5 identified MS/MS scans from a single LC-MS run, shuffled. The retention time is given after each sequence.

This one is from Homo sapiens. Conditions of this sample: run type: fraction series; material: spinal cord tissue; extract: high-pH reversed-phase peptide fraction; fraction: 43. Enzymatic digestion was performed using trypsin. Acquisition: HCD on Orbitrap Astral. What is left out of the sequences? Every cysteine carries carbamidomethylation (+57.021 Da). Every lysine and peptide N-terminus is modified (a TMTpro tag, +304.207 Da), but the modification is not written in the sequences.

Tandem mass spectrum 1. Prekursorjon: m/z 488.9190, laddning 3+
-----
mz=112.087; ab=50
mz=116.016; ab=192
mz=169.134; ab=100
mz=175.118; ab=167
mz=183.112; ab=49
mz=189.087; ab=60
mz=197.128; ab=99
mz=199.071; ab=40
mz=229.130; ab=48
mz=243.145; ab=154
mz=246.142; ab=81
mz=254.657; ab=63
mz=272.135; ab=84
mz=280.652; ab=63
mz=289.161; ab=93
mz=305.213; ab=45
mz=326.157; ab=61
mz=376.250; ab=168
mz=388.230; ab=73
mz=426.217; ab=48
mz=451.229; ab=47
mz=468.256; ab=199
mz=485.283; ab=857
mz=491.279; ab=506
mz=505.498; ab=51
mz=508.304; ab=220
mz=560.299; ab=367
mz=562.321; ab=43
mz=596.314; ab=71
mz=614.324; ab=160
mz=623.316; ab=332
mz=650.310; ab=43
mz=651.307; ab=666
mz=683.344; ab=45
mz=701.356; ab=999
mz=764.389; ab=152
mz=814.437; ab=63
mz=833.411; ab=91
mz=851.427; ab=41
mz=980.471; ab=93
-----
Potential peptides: {"ADCISEPVNR": "99%"}
Peak assignments:
mz,ion
112.087,Imm-R-NH3
169.134,int(PV-CO)
175.118,y1
197.128,int(PV)
243.145,y4²⁺
272.135,y2-NH3
289.161,y2
305.213,intact tag
376.250,b1
388.230,y3
468.256,y4-NH3
485.283,y4
491.279,b2
596.314,y5-H2O
614.324,y5
623.316,a3
651.307,b3
683.344,y6-H2O
701.356,y6
764.389,b4
814.437,y7
833.411,b5-H2O
851.427,b5
980.471,b6
Recorded at 2.2 min

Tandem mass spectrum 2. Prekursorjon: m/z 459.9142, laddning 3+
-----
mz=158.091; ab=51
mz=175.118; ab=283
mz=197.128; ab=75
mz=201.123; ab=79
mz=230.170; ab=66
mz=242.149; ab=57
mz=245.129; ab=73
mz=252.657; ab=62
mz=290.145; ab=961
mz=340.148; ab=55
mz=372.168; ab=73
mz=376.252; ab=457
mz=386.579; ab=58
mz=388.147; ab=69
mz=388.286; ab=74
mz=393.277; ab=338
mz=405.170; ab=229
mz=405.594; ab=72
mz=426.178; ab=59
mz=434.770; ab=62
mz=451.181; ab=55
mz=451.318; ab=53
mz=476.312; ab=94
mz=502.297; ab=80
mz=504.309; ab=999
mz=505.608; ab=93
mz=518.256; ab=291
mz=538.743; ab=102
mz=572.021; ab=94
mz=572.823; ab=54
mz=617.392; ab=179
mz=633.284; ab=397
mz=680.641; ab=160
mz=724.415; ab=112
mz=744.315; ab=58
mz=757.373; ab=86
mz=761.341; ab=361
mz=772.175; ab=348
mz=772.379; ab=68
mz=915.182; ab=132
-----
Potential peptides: {"AQLQDLN(deam)DR": "99%"}
Peak assignments:
mz,ion
158.091,y1-NH3
175.118,y1
242.149,int(QL)
290.145,y2
372.168,y6-H2O²⁺
376.252,b1
388.147,y3-NH3
405.170,y3
476.312,a2
504.309,b2
518.256,y4
617.392,b3
633.284,y5
744.315,y6-NH3
761.341,y6
Recorded at 3.1 min

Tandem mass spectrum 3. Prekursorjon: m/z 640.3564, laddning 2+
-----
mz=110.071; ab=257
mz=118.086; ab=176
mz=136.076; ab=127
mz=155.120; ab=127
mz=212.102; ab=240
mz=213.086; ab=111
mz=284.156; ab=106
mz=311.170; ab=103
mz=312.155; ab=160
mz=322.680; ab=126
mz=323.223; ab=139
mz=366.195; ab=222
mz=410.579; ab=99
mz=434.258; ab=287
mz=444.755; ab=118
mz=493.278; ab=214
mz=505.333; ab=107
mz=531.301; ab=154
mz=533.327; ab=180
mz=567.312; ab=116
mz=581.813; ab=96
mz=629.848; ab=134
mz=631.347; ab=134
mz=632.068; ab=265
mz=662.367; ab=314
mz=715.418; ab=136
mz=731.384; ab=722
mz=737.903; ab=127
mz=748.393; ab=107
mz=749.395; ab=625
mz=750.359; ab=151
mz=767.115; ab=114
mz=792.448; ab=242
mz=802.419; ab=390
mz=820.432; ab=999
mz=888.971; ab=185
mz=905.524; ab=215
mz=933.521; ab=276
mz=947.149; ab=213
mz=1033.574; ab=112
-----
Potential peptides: {"EVESALQTV": "99%"}
Peak assignments:
mz,ion
118.086,y1
434.258,b1
505.333,a2
533.327,b2
631.347,p-H2O²⁺
662.367,b3
731.384,b4-H2O
749.395,b4
802.419,b5-H2O
820.432,b5
905.524,a6
933.521,b6
Recorded at 7.8 min

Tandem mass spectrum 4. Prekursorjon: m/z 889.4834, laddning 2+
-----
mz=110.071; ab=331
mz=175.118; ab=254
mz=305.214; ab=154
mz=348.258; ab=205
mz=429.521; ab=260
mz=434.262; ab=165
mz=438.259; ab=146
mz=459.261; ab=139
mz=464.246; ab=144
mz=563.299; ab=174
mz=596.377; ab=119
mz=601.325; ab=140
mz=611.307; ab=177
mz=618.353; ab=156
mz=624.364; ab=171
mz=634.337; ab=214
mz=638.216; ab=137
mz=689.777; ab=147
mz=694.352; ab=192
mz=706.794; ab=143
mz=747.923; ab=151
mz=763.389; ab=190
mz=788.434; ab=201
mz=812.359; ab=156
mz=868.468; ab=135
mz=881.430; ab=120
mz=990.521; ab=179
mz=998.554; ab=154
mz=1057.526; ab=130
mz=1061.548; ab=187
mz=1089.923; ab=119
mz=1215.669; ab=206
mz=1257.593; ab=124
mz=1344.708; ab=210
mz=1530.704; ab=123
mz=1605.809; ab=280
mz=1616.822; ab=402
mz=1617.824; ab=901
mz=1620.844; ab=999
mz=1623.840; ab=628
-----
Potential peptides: {"EEAENIAVTSGVVR": "99%"}
Peak assignments:
mz,ion
175.118,y1
305.214,intact tag
434.262,b1
563.299,b2
601.325,y6-NH3
618.353,y6
634.337,b3
763.389,b4
990.521,b6
998.554,y10-NH3
1061.548,b7
1215.669,y12
1344.708,y13
Recorded at 5.3 min

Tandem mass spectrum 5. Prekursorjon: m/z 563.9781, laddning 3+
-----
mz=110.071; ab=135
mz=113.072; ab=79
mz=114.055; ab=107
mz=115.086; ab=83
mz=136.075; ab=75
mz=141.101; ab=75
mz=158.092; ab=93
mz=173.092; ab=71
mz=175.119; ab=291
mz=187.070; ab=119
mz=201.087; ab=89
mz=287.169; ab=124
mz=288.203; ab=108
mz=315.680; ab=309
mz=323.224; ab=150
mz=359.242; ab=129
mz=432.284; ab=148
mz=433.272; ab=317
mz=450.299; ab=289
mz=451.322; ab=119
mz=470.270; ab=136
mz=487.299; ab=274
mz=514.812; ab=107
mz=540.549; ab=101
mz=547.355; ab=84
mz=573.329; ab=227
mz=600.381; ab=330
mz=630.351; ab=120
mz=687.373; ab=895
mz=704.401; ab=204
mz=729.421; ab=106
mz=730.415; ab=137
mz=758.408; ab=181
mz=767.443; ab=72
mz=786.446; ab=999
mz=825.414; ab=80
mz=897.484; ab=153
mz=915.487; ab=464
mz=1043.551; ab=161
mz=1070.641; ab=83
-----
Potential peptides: {"QR(cit)GGAEGELQALR": "90%"}
Peak assignments:
mz,ion
158.092,y1-NH3
173.092,int(AE-CO)
175.119,y1
187.070,int(EG)
201.087,int(AE)
287.169,b2-NH3²⁺
288.203,y2
315.680,b3-NH3²⁺
359.242,y3
433.272,b1
470.270,y4-NH3
487.299,y4
573.329,b2-NH3
600.381,y5
630.351,b3-NH3
687.373,b4-NH3
704.401,b4
729.421,y6
758.408,b12²⁺
786.446,y7
897.484,y8-H2O
915.487,y8
1043.551,y10
Recorded at 3.4 min